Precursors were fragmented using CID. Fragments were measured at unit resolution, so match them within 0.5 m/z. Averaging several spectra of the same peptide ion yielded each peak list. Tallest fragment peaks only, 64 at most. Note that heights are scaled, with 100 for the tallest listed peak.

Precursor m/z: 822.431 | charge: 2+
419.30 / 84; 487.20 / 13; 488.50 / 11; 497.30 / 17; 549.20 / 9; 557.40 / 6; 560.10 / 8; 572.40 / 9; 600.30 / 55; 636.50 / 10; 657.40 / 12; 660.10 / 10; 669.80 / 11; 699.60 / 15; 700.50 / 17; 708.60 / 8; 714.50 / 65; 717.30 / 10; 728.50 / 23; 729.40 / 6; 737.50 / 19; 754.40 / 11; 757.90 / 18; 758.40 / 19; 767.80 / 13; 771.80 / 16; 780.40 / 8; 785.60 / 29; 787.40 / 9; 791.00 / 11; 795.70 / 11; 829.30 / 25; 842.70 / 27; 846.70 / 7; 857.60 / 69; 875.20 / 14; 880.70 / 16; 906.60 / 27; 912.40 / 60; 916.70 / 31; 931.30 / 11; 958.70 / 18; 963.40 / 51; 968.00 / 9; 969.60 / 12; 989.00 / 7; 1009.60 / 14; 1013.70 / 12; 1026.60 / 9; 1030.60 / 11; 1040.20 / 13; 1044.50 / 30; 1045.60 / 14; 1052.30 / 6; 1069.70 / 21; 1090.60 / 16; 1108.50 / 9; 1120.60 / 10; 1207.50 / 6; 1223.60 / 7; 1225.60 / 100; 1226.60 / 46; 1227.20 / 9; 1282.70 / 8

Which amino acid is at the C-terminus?
Arginine, R.

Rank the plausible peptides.
  Q[Gln->pyro-Glu]FNNIGATTPVVPFR 99%

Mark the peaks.
- y3, 419.30
- b4, 487.20
- a5, 572.40
- b5, 600.30
- y12++, 636.50
- b6, 657.40
- y6, 714.50
- b7, 728.50
- b7 isotope, 729.40
- b8, 829.30
- b9-H2O, 912.40
- y8, 916.70
- y9-H2O, 969.60
- b10-H2O, 1009.60
- y10-H2O, 1026.60
- y10, 1044.50
- y10 isotope, 1045.60
- b11-H2O, 1108.50
- b12-H2O, 1207.50
- b12, 1225.60
- b12 isotope, 1226.60

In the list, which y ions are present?
y3, y6, y8, y10 and y12.

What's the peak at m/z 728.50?
The identity of the m/z 728.50 peak is b7: the first 7 residues (QFNNIGA), charge 1+.